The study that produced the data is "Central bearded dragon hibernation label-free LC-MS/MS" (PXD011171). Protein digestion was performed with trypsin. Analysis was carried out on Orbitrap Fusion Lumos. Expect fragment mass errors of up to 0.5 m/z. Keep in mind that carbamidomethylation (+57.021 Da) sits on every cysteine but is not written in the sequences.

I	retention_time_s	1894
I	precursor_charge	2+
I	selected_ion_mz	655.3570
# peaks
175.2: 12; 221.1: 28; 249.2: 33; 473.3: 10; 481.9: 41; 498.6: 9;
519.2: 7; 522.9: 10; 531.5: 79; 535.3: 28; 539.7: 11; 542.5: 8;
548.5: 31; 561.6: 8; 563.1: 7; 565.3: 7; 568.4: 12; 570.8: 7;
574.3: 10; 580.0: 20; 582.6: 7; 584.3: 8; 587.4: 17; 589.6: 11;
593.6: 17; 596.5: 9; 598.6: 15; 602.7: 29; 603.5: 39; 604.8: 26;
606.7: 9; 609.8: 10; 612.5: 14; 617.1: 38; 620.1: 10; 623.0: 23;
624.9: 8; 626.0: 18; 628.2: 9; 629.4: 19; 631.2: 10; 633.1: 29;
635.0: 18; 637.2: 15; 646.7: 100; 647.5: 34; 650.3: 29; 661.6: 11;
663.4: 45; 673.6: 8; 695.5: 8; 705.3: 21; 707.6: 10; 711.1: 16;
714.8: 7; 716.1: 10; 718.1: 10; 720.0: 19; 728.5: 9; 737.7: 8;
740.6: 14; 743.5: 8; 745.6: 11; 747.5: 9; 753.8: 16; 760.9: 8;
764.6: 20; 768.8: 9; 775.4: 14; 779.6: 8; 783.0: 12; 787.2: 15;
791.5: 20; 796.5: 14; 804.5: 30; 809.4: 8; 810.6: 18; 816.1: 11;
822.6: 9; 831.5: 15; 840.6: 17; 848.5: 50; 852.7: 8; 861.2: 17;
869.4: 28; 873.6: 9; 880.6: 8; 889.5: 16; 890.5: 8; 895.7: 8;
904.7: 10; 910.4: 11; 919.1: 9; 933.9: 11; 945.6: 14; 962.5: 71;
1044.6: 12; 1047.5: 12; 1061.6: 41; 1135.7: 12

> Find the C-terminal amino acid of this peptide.
Arginine, R.

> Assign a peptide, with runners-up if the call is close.
TFVNGKKSMAAR - 0.99

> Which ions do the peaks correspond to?
175.2 (y1) | 221.1 (a2) | 249.2 (b2) | 481.9 (y9^2) | 519.2 (b5) | 531.5 (y10^2) | 535.3 (y5) | 629.4 (b6-18) | 646.7 (parent-18^2) | 663.4 (y6) | 775.4 (b7) | 791.5 (y7) | 848.5 (y8) | 962.5 (y9) | 1044.6 (y10-17) | 1047.5 (b10-17) | 1061.6 (y10) | 1135.7 (b11)

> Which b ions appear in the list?
b2, b5, b7 and b11.

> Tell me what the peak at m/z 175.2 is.
It is y1 at m/z 175.2: the last residue (R), charge 1+.